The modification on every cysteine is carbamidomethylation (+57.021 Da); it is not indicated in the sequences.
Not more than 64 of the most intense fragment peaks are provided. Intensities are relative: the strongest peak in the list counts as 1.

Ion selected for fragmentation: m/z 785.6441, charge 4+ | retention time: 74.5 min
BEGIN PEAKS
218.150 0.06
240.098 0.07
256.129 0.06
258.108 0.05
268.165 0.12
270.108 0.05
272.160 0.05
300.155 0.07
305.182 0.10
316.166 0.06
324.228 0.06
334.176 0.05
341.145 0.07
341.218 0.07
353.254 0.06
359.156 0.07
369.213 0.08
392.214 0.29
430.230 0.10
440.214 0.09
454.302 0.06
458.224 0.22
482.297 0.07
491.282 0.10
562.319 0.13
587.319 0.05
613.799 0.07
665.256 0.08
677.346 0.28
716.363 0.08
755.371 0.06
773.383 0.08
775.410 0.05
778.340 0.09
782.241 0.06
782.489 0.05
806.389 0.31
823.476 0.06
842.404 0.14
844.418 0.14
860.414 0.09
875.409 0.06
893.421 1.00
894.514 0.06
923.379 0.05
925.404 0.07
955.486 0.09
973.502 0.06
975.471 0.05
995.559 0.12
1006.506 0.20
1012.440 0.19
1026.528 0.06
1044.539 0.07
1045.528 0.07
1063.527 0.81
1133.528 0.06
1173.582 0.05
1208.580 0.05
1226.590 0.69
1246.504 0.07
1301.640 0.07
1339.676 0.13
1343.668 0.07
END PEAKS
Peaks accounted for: y2 +AK at 218.150, y3 +S at 305.182, y4 +S at 392.214, y5 +V at 491.282, y6 +A at 562.319, y7 +D at 677.346, y8 +E at 806.389, y9 +S at 893.421, y10 +I at 1006.506, y11 +G at 1063.527, y12 +Y at 1226.590, y12(2+) at 613.799, y13 +I at 1339.676, y15(2+) +PL at 775.410, b3 +AVE at 300.155, b5 +GT at 458.224, b8 +PFA at 773.383, b9 +S at 860.414, b10 +L at 973.502, b11 +A at 1044.539, b12 +E at 1173.582, b13 +Q at 1301.640, y9-H2O at 875.409, y12-H2O at 1208.580, y19-NH3(2+) at 975.471, b5-H2O at 440.214, b8-H2O at 755.371, b9-H2O at 842.404, b10-H2O at 955.486, b11-H2O at 1026.528, a3 at 272.160, a5 at 430.230, int EQ-H2O at 240.098, int GTP at 256.129, int EQ at 258.108, int GPL at 268.165, int PFA at 316.166, int PLI at 324.228, int IYG at 334.176, int TGPL at 369.213, int PFASLA at 587.319
First choice: AVEGTPFASLAEQMTGPLIYGISEDAVSSAK - secure, 99%
Modifications: none
Molecular formula: C138H219N33O48S
Monoisotopic mass: 3138.5431 Da
Explained intensity: 78%
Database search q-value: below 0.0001
Protein match: Large ribosomal subunit protein uL10 (rplJ, Q0K604)
Species: Cupriavidus necator
Order taken from the database: A1-E3, G4-T5, P6-A8, M14-G16, P17-L18, A30-K31

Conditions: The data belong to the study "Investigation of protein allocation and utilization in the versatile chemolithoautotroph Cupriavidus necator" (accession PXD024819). The sample under study is from Cupriavidus necator H16. Recorded for this sample: strain: H16 (DSM 428); genome: GCA_000009285.2; material: whole cells; setting: chemostat steady state; medium: minimal medium, ammonium limitation (fructose carbon source); dilution rate: 0.20 per hour. Protein cleavage by trypsin. Spectra from Q Exactive HF, fragmentation method HCD.